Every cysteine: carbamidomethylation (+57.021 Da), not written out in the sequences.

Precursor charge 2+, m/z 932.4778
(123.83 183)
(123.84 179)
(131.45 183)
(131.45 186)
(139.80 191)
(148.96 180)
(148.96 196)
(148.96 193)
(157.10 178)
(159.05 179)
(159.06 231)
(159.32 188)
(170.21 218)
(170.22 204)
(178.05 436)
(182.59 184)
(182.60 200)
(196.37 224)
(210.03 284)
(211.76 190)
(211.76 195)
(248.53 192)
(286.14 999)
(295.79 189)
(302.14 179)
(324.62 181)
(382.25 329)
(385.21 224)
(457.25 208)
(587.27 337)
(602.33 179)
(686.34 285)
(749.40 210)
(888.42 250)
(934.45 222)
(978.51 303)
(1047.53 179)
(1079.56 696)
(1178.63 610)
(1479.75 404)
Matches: {"VGEVSDVVTTQFGYHII": "very high, 99%"}
Formula: C85H130N20O27; Calculated mass: 1862.9414 Da; Cleavages seen: 10 of 16; From protein: peptidylprolyl isomerase (surA, Q1PW67); Species: Kuenenia stuttgartiensis; Observed mass: 1862.941 Da; Peptide ends: one end was not made by the enzyme; Residues the ladder does not order: V1-G2, S5-D6, T10-Q11, G13-Y14, H15-I17
Identified fragments: {"b2": 157.10, "b3": 286.14, "int VSD": 302.14, "y3": 382.25, "b4": 385.21, "b6": 587.27, "y5": 602.33, "b7": 686.34, "y6": 749.40, "y8": 978.51, "y9": 1079.56, "y10": 1178.63, "y13": 1479.75}

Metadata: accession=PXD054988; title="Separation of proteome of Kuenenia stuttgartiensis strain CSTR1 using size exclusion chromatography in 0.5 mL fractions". The biological material was derived from Candidatus Kuenenia stuttgartensis. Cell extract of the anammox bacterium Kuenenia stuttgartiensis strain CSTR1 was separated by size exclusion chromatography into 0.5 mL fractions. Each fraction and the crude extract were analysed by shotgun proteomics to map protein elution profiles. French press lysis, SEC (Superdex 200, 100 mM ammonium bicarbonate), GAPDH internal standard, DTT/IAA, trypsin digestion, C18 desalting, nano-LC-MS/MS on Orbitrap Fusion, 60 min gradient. Sample details: run type: fraction series; strain: CSTR1; material: cell extract; extract: size exclusion fraction F18 (0.5 mL); fraction: F18. The peptides come from proteins digested with trypsin. Instrument: Orbitrap Fusion; fragmentation: HCD.